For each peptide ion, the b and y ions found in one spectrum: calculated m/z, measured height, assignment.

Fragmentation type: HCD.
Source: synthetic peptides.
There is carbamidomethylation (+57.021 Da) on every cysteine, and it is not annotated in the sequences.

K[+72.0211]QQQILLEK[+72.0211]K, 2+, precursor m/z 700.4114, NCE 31
147.1128; I=100 y1
329.1819; I=61 b2
347.2289; I=42 y2
457.2405; I=16 b3
472.2948; I=1 y7^2
476.2715; I=28 y3
527.3006; I=22 b8^2
585.2991; I=9 b4
589.3555; I=31 y4
627.3586; I=19 b9^2
698.3832; I=6 b5
702.4396; I=35 y5
811.4672; I=7 b6
815.5237; I=18 y6
924.5513; I=3 b7
943.5823; I=10 y7
1053.5939; I=3 b8
1071.6409; I=28 y8
1199.6995; I=11 y9
1253.7100; I=1 b9

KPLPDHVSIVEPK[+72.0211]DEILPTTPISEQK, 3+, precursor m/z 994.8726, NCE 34
147.1128; I=7 y1
226.1550; I=2 b2
275.1714; I=3 y2
339.2391; I=3 b3
344.6925; I=1 b6^2
404.2140; I=2 y3
437.7427; I=5 b8^2
491.2460; I=16 y4
494.2847; I=3 b9^2
500.7691; I=4 y9^2
543.8190; I=3 b10^2
551.3188; I=3 b5
604.3301; I=1 y5
608.3402; I=5 b11^2
656.8666; I=1 b12^2
688.3777; I=3 b6
701.3828; I=42 y6
756.9247; I=5 b13^2
787.4461; I=9 b7
802.4305; I=10 y7
814.4381; I=11 b14^2
874.4781; I=4 b8
878.9594; I=18 b15^2
884.4724; I=3 y15^2
903.4782; I=15 y8
935.5015; I=6 b16^2
987.5622; I=13 b9
992.0435; I=2 b17^2
1000.5309; I=100 y9
1086.6306; I=22 b10
1113.6150; I=29 y10
1215.6732; I=61 b11
1226.6991; I=6 y11
1312.7260; I=1 b12
1355.7417; I=3 y12
1470.7687; I=6 y13
1512.8420; I=2 b13
1756.9116; I=1 b15
1767.9375; I=2 y15
1869.9956; I=2 b16

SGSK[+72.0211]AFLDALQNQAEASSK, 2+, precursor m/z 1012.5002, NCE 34
145.0608; I=7 b2
147.1128; I=18 y1
232.0928; I=5 b3
234.1448; I=20 y2
321.1768; I=40 y3
392.2140; I=51 y4
432.2089; I=20 b4
503.2460; I=50 b5
521.2566; I=38 y5
592.2937; I=46 y6
650.3144; I=20 b6
720.3522; I=20 y7
763.3985; I=8 b7
834.3952; I=64 y8
878.4254; I=6 b8
949.4625; I=11 b9
962.4537; I=48 y9
1062.5466; I=3 b10
1075.5378; I=49 y10
1146.5750; I=62 y11
1261.6019; I=100 y12
1374.6859; I=69 y13
1503.7438; I=5 b14
1521.7544; I=64 y14
1592.7915; I=36 y15

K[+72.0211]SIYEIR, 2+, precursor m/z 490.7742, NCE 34
175.1190; I=45 y1
288.1554; I=4 b2
288.2030; I=8 y2
417.2456; I=3 y3
564.3028; I=7 b4
580.3090; I=10 y4
693.3454; I=8 b5
780.4250; I=100 y6
806.4294; I=4 b6

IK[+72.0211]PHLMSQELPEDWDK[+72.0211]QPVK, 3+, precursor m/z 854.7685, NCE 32
147.1128; I=59 y1
236.1499; I=13 y4^2
314.2074; I=24 b2
343.2340; I=100 y3
396.7255; I=1 b6^2
471.2926; I=9 y4
486.7611; I=2 y7^2
504.2708; I=15 b8^2
548.3191; I=8 b4
568.7921; I=38 b9^2
625.3341; I=4 b10^2
657.3223; I=62 y10^2
661.4032; I=18 b5
671.4086; I=13 y5
713.8643; I=4 y11^2
778.3856; I=3 y12^2
786.4356; I=23 y6
792.4437; I=15 b6
795.8953; I=5 b13^2
879.4757; I=3 b7
972.5149; I=23 y7
1007.5342; I=2 b8
1076.5226; I=3 y17^2
1087.5419; I=21 y8
1208.5963; I=3 b19^2
1216.5845; I=15 y9
1249.6609; I=26 b10
1313.6372; I=71 y10
1426.7213; I=3 y11

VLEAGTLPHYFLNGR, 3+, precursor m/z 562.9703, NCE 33
175.1190; I=24 y1
213.1598; I=34 b2
342.2024; I=9 b3
453.7327; I=14 y7^2
459.2674; I=6 y4
502.2591; I=44 y8^2
541.2875; I=19 b10^2
606.3358; I=33 y5
637.8356; I=8 y11^2
673.3542; I=18 y12^2
737.8755; I=16 y13^2
769.3992; I=36 y6
906.4581; I=14 y7
1003.5108; I=100 y8

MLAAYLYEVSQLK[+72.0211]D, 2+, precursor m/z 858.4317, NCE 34
245.1318; I=100 b2
316.1689; I=28 b3
334.1609; I=90 y2
387.2061; I=17 b4
447.2449; I=16 y3
550.2694; I=25 b5
663.3535; I=17 b6
826.4167; I=12 b7
890.4465; I=2 y7
955.4594; I=16 b8
1054.5278; I=8 b9
1141.5598; I=3 b10
1382.7024; I=5 b12

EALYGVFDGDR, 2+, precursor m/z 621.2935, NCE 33
175.1190; I=23 y1
201.0870; I=51 b2
290.1459; I=1 y2
314.1711; I=13 b3
347.1674; I=45 y3
462.1943; I=10 y4
464.7116; I=2 y8^2
534.2559; I=1 b5
609.2627; I=39 y5
708.3311; I=15 y6
765.3526; I=100 y7
928.4159; I=74 y8
952.4411; I=2 b9
1041.5000; I=14 y9
1112.5371; I=2 y10